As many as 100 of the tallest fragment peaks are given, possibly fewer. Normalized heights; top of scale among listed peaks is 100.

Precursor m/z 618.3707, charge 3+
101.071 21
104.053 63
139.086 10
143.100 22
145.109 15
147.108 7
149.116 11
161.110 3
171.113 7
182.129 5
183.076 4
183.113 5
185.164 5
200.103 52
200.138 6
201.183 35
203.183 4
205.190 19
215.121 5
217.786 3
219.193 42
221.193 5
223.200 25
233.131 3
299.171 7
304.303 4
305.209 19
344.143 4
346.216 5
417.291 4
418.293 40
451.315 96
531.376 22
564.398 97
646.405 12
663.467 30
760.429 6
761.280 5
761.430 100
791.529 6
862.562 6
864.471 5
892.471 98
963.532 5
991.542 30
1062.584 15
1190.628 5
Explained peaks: y1 +K(itraq8) 451.315, y2 +L 564.398, y3 +V 663.467, y4 +Q 791.529, y5 +A 862.562, b1 +(itraq8)-L 418.293, b2 +I 531.376, b3 +D 646.405, b4 +D 761.430, b5 +M 892.471, b6 +V 991.542, b7 +A 1062.584, b8 +Q 1190.628, a5 864.471, int. VA 171.113, int. AQ 200.103, int. VAQ 299.171, int. IDD 344.143, imm Q 101.071, imm M 104.053, whole tag 305.209
Match: (itraq8)-LIDDMVAQVLK(itraq8)
Assignment confidence: firm, 99%
Modified residues: an iTRAQ 8-plex tag on the N-terminus and an iTRAQ 8-plex tag on K11
Formula: C69[13C]14H145N19[15N]2O23S
Precursor mass error: -2.7 ppm
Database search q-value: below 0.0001
Order not fixed by the main ion series: none

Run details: The sample material stems from Acanthochromis polyacanthus. Recorded for this sample: material: whole brain; time: juvenile, 5 weeks old; extract: protein, tryptic peptides, SCX fractionated; mixed channels: control and elevated CO2 (short-term, long-term, inter-generational) for sensitive and tolerant parental phenotypes. The proteins were cleaved with trypsin. These spectra were measured on Q Exactive HF.